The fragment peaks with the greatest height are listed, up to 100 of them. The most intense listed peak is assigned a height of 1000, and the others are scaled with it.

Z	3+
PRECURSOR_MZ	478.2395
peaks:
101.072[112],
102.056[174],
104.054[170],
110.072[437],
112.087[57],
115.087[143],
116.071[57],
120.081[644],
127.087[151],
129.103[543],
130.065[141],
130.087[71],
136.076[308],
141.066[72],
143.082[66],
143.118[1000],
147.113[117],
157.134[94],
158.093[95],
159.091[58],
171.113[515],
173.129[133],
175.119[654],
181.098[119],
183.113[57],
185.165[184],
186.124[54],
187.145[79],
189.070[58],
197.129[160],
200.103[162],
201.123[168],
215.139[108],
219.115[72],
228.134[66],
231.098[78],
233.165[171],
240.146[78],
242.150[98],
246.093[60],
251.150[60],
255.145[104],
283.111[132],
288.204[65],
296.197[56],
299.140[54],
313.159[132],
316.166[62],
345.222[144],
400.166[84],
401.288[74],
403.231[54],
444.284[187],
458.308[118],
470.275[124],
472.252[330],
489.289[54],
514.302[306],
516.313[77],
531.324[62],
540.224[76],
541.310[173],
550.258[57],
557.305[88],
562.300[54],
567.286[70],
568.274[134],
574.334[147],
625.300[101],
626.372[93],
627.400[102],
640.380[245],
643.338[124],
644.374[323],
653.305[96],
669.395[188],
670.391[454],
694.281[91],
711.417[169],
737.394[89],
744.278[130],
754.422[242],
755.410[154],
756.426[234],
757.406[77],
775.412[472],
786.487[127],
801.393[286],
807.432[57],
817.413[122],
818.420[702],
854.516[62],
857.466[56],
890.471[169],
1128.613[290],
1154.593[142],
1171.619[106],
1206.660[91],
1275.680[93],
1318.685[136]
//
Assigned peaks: y1 (175.119), y4 (574.334), y6 (818.420), b2 (171.113), b3 (242.150), y1-NH3 (158.093), y4-NH3 (557.305), y6-CH4SO (754.422), y6-NH3 (801.393), a2 (143.118), int AAG (200.103), int GMNP (400.166), M immonium (104.054), R-NH3 immonium (112.087)
Proposed sequence: AVAAGMNPM(+15.99)DLK(+43.01)R
Estimated probability: 40%
Runners-up: none found
Precursor neutral mass: 1431.697 Da

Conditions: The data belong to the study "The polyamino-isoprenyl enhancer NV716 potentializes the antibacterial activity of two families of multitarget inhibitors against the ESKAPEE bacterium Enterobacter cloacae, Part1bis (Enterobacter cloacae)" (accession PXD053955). This one is from Enterobacter cloacae. The sample: strain: ATCC 23355; material: cell lysate; extract: streptavidin enrichment of click-labelled proteins. The protease here was trypsin. Acquired on Q Exactive Plus. The software merged each recognised isotope cluster into one peak at charge 1.